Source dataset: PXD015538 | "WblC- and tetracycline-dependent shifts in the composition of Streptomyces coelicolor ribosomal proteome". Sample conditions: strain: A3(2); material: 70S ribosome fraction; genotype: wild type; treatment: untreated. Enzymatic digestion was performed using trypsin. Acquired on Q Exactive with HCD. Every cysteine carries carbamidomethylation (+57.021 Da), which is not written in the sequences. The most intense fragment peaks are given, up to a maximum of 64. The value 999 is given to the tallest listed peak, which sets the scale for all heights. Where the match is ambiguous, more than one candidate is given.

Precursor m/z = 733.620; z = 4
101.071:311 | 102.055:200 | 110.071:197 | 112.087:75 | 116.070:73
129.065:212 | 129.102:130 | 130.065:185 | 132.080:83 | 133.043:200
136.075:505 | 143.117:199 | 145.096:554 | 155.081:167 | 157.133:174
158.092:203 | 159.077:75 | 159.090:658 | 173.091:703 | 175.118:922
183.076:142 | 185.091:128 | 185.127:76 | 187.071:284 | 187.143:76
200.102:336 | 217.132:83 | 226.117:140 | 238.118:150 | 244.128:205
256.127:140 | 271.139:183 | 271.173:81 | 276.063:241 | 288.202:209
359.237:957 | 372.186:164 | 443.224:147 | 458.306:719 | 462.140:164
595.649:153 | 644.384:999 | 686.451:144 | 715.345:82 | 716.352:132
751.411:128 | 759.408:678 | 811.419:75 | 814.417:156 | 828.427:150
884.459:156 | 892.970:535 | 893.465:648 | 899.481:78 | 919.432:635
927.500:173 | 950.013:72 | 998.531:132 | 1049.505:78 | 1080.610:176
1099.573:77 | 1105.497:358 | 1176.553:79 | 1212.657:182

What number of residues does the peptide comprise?
27 residues.

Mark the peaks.
175.118: y1 +R, 288.202: y2 +L, 359.237: y3 +A, 458.306: y4 +V, 644.384: y5 +W, 759.408: y6 +D, 919.432: y7 +C, 1105.497: y9 +GE, 173.091: b2 +TA, 244.128: b3 +A, 372.186: b4 +Q, 443.224: b5 +A, 716.352: b8 +TTA, 1212.657: b12, 158.092: y1-NH3, 271.173: y2-NH3, 155.081: b2-H2O, 226.117: b3-H2O, 811.419: b9-H2O, 145.096: a2, 129.065: internal AG, 157.133: internal AL-CO, 159.077: internal EG-CO, 185.127: internal AL, 187.071: internal EG, 200.102: internal AQ, 271.139: internal AAQ, 276.063: internal CD, 462.140: internal CDW, 101.071: immonium Q, 102.055: immonium E, 112.087: immonium R-NH3, 133.043: immonium C(cam), 159.090: immonium W

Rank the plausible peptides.
TAAQATTALVQRPFEGLAGECDWVALR
Reliability: high

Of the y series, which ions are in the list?
y1, y2, y3, y4, y5, y6, y7 and y9.

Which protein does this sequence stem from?
DUF5926 domain-containing protein (SCO3974, Q93J33), residues 44 to 70.

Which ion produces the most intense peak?
The m/z 644.384 peak is y5, meaning the last 5 residues (WVALR), charge 1+.

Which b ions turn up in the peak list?
b2, b3, b4, b5, b8 and b12.